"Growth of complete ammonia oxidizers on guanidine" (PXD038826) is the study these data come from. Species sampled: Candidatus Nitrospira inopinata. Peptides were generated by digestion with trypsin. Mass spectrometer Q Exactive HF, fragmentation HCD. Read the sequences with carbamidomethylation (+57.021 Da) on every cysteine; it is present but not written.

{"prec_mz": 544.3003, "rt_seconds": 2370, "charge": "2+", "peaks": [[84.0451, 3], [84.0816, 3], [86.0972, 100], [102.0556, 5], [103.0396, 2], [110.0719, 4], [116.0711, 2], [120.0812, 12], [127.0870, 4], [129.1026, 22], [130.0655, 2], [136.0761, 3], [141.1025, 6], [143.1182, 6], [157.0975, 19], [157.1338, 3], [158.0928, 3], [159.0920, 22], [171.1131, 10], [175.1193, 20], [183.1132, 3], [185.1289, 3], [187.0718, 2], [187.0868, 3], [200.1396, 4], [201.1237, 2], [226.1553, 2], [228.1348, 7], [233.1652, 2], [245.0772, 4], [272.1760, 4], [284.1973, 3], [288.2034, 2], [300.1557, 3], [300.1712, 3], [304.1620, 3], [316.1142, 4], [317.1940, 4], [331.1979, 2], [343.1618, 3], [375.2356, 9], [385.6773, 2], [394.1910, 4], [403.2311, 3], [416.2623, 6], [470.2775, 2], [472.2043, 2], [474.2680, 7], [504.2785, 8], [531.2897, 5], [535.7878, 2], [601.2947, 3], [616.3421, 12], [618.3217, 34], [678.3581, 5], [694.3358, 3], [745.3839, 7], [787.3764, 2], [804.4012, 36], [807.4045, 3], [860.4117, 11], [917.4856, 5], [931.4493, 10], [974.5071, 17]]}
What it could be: {"LGLWNESIR": "99%"}
Monoisotopic mass: 1086.5822 Da
Precursor mass error: +3.5 ppm
Intensity explained: 60%
Cleavages seen: 8 of 8
Residues the ladder does not order: none
Identified fragments:
  84.05 immonium E-H2O
  86.10 immonium L/I
  102.06 immonium E
  143.12 a2
  158.09 y1-NH3
  159.09 immonium W
  171.11 b2
  175.12 y1
  183.11 internal SI-H2O
  201.12 internal SI
  272.18 internal LW-CO
  284.20 b3
  288.20 y2
  300.17 internal LW
  375.24 y3
  394.19 y6-NH3++
  470.28 b4
  504.28 y4
  535.79 prec-NH3++
  601.29 y5-NH3
  618.32 y5
  787.38 y6-NH3
  804.40 y6
  917.49 y7
  974.51 y8